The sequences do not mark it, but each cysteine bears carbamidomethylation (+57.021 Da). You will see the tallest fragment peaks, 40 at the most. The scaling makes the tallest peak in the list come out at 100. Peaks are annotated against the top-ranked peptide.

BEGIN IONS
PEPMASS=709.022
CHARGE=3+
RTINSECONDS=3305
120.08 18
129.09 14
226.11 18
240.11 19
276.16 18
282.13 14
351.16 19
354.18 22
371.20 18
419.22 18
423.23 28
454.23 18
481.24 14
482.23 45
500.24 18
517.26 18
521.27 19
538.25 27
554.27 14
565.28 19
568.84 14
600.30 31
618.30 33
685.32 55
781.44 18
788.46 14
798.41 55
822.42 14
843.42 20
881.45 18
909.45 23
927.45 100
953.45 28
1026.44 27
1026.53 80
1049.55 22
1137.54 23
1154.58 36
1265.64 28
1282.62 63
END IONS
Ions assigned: 276.16 -> y2+; 423.23 -> y3+; 538.25 -> y4+; 685.32 -> y5+; 798.41 -> y6+; 927.45 -> y7+; 1026.53 -> y8+; 1154.58 -> y9+; 1282.62 -> y10+; 517.26 -> b5+; 618.30 -> b6+; 843.42 -> b8+; 909.45 -> y7-H2O+; 1137.54 -> y9-NH3+; 371.20 -> b4-H2O+; 500.24 -> b5-NH3+; 600.30 -> b6-H2O+; 120.08 -> Imm-F
Hits:
1) LSTSQTPQQQVELFDFEK, very high, 99%
Mods: none | Elemental formula: C94H145N23O33 | Calculated monoisotopic mass: 2124.0375 Da | Matched intensity: 60% | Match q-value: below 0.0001 | Organism: Mus musculus | Precursor neutral mass: 2124.044 Da

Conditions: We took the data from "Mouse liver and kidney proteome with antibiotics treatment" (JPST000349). The sample is from Mus musculus. Protein digestion was performed with trypsin. The peptides were measured on TripleTOF 5600.